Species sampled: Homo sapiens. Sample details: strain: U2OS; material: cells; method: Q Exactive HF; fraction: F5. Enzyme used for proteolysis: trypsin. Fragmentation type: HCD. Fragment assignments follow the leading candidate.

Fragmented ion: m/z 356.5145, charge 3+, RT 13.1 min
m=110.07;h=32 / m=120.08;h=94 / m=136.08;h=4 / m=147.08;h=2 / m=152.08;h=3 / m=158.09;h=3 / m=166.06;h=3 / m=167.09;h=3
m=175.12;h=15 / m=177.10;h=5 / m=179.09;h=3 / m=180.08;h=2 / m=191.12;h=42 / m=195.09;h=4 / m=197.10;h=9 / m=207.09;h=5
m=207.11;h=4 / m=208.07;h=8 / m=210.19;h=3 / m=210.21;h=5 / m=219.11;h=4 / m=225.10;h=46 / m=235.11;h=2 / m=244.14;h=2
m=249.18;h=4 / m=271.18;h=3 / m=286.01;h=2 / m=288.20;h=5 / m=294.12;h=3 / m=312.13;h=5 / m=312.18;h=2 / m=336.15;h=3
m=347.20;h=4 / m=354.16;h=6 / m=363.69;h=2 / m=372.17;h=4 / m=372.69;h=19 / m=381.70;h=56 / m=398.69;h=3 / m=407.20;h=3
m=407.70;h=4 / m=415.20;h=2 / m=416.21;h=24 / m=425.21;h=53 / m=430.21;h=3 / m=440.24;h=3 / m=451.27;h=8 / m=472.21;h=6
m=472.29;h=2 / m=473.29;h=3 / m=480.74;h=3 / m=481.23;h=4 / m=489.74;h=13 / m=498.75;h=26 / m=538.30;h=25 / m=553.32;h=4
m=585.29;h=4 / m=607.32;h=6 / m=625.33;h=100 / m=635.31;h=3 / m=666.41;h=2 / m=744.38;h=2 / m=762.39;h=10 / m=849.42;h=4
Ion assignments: 625.33 y5, 120.08 F immonium, 381.70 y6++, 425.21 y7++, 225.10 int(SH), 191.12 a2, 110.07 H immonium, 498.75 y8++, 538.30 y4, 416.21 y7-H2O++, 372.69 y6-H2O++, 175.12 y1, 489.74 y8-H2O++, 762.39 y6, 197.10 int(SH-CO), 451.27 y3, 607.32 y5-H2O, 354.16 int(FSH-H2O), 288.20 y2, 312.13 int(SHS), 207.09 int(SH-H2O), 207.11 int(FS-CO), 219.11 b2, 849.42 y7, 372.17 int(FSH), 136.08 Y immonium, 158.09 y1-NH3, 271.18 y2-NH3, 294.12 int(SHS-H2O), 235.11 int(FS), 744.38 y6-H2O
Putative peptide: AFSHSSYLR (confidence 99%)
Calculated mass: 1066.5196 Da; Mass error: +1.9 ppm; Matched intensity: 85%; Bond coverage: 8 of 8; Species: Homo sapiens; Order not shown by the fragments: none